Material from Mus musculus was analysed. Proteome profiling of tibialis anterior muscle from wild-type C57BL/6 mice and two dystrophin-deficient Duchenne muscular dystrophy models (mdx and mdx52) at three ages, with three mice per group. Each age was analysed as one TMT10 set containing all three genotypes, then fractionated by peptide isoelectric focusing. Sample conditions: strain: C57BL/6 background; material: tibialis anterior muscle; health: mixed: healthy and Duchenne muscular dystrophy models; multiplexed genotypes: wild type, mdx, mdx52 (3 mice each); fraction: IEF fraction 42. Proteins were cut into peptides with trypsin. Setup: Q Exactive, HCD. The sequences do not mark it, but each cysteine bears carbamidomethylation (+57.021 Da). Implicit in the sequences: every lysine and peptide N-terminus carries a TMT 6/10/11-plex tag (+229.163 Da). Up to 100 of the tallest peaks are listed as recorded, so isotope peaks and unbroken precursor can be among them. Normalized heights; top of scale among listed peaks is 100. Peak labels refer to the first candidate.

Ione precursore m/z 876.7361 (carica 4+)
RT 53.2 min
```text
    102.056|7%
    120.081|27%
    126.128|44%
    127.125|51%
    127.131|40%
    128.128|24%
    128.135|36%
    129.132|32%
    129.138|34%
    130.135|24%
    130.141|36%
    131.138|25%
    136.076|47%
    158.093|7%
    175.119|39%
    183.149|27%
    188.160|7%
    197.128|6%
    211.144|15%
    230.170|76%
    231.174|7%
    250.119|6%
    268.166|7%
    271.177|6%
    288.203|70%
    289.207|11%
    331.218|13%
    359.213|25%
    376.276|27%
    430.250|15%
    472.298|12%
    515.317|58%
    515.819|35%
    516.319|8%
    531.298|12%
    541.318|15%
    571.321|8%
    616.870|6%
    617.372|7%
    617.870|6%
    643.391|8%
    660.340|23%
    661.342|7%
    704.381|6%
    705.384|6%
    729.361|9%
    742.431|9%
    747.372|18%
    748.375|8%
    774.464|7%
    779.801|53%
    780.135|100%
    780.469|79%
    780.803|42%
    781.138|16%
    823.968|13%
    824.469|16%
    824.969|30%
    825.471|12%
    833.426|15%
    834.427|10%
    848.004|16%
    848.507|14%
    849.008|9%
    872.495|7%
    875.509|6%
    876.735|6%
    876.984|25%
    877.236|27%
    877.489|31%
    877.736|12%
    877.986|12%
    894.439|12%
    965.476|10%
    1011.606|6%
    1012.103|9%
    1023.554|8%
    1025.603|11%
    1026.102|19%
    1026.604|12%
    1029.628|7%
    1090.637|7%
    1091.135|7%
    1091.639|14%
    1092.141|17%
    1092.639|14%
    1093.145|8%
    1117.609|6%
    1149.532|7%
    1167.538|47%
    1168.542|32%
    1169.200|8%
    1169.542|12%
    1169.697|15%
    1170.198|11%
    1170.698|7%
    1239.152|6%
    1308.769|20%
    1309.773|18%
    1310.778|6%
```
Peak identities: y1 +R (175.119); y2 +I (288.203); y5 +GPE (571.321); y7 +TK (1029.628); y7++ (515.317); y14++ (848.004); y19++ (1169.200); y19+++ (779.801); b1 +E (359.213); b2 +A (430.250); b3 +T (531.298); b4 +E (660.340); b5 +S (747.372); b6 +F (894.439); b7 +A (965.476); b9 +SD (1167.538); y1-NH3 (158.093); y2-NH3 (271.177); b5-H2O (729.361); b9-H2O (1149.532); a1 (331.218); precursor++++ (876.735); internal-PI-CO (183.149); internal-PV (197.128); internal-PI (211.144); internal-PVA (268.166); internal-PILYR (643.391); imm. E (102.056); imm. F (120.081); imm. Y (136.076); cleaved tag (230.170); reporter (126.128); reporter (127.125); reporter (127.131); reporter (128.128); reporter (128.135); reporter (129.132); reporter (129.138); reporter (130.135); reporter (130.141); reporter (131.138); cleaved tag isotope (231.174); y2 isotope (289.207); y7++ isotope (515.819); y7++ 2nd isotope (516.319); b4 isotope (661.342); b5 isotope (748.375); y19+++ isotope (780.135); y19+++ 2nd isotope (780.469); y19+++ 3rd isotope (780.803); y14++ isotope (848.507); y14++ 2nd isotope (849.008); b9 isotope (1168.542); b9 2nd isotope (1169.542); y19++ isotope (1169.697); y19++ 2nd isotope (1170.198); y19++ 3rd isotope (1170.698)
Shortlist:
#1 EATESFASDPILYRPVAVALDTKGPEIR [near certain, 99%]
Modified residues: only the fixed ones | Elemental formula: C152[13C]8H257N37[15N]2O48 | Monoisotopic mass: 3502.9077 Da | Species: Mus musculus | Neutral mass: 3502.915 Da | Order taken from the database: S8-D9, P10-R14, P15-D21, T22-K23, G24-E26